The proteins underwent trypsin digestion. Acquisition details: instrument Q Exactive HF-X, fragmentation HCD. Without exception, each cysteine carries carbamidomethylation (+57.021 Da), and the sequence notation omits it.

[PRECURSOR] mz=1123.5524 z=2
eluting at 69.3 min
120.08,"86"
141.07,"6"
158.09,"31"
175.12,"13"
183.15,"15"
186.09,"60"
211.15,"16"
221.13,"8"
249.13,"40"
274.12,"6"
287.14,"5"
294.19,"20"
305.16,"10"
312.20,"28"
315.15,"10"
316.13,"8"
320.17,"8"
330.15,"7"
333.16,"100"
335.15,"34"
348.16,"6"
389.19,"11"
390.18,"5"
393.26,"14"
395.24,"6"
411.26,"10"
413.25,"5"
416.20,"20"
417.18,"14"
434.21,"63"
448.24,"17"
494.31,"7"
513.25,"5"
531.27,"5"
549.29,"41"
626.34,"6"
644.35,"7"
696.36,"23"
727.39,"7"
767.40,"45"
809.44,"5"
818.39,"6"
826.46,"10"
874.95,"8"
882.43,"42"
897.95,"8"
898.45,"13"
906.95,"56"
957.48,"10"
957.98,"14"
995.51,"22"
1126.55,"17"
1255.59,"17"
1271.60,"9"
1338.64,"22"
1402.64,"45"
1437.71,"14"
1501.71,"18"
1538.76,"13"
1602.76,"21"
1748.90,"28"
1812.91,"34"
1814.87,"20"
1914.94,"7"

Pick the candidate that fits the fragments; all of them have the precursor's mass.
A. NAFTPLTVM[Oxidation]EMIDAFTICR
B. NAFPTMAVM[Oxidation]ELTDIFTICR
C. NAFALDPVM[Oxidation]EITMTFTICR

A, peptide NAFTPLTVM[Oxidation]EMIDAFTICR. How many b and y ions does each candidate match? 21 for A, 10 for B and 9 for C.

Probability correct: 0.99
Fragment ions: 120.08: imm(F) | 158.09: a_2 | 175.12: y_1 | 183.15: int. PL-CO | 186.09: b_2 | 211.15: int. PL | 221.13: int. FT-CO | 249.13: int. FT | 294.19: int. TPL-H2O | 305.16: a_3 | 312.20: int. TPL | 315.15: b_3-H2O | 316.13: b_3-NH3 | 320.17: int. AFT | 333.16: b_3 | 335.15: y_2 | 411.26: int. PLTV | 413.25: int. TPLT | 416.20: b_4-H2O | 417.18: b_4-NH3 | 434.21: b_4 | 448.24: y_3 | 513.25: b_5-H2O | 531.27: b_5 | 549.29: y_4 | 626.34: b_6-H2O | 644.35: b_6 | 696.36: y_5 | 727.39: b_7-H2O | 767.40: y_6 | 826.46: b_8-H2O | 874.95: y_15-CH4SO++ | 882.43: y_7 | 897.95: y_15-H2O++ | 898.45: y_15-NH3++ | 906.95: y_15++ | 957.48: y_16++ | 957.98: y_16++ iso1 | 995.51: y_8 | 1126.55: y_9 | 1255.59: y_10 | 1338.64: y_11-CH4SO | 1402.64: y_11 | 1437.71: y_12-CH4SO | 1501.71: y_12 | 1538.76: y_13-CH4SO | 1602.76: y_13 | 1748.90: y_15-CH4SO | 1812.91: y_15